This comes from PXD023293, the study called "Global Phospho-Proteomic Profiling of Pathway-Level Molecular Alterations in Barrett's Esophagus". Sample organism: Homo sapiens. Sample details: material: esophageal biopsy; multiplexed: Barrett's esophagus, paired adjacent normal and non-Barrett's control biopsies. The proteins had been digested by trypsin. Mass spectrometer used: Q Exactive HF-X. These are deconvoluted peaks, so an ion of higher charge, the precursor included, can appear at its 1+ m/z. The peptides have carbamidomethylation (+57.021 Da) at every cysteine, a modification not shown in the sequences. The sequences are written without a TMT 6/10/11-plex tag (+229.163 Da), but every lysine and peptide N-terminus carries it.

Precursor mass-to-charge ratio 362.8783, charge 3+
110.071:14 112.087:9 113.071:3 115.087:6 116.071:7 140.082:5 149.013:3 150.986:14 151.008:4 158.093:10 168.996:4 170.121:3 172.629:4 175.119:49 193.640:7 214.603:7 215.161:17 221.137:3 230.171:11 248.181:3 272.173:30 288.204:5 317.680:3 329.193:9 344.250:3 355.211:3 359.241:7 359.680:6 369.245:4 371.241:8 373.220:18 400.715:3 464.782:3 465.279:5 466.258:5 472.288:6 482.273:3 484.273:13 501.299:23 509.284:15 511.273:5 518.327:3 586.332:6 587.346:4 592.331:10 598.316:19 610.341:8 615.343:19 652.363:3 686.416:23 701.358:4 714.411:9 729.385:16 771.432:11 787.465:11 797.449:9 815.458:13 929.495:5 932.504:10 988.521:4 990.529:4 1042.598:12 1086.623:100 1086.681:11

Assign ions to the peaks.
y1 175.119 | y2 272.173 | y3 373.220 | y4 472.288 | y5 586.332 | y6 701.358 | b1++ 193.640 | b2 501.299 | b3 615.343 | b4 714.411 | b5 815.458 | y1-NH3 158.093 | y3-H2O 355.211 | b2-NH3 484.273 | b3-NH3 598.316 | b5-H2O 797.449 | a3 587.346 | a4 686.416 | a5 787.465 | precursor 1086.623 | imm(R-NH3) 112.087 | tag ion 230.171

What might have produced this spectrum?
1. RDNVTPR (very high)

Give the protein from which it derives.
Epidermal growth factor receptor kinase substrate 8-like protein 1 (EPS8L1, Q8TE68), residues 383 to 389.

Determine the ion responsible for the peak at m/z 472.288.
m/z 472.288 = y4; the last 4 residues (VTPR), charge 1+.

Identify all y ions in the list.
y1, y2, y3, y4, y5 and y6.

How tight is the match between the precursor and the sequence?
Since the calculated m/z is 362.8788, the error works out to -1.3 ppm.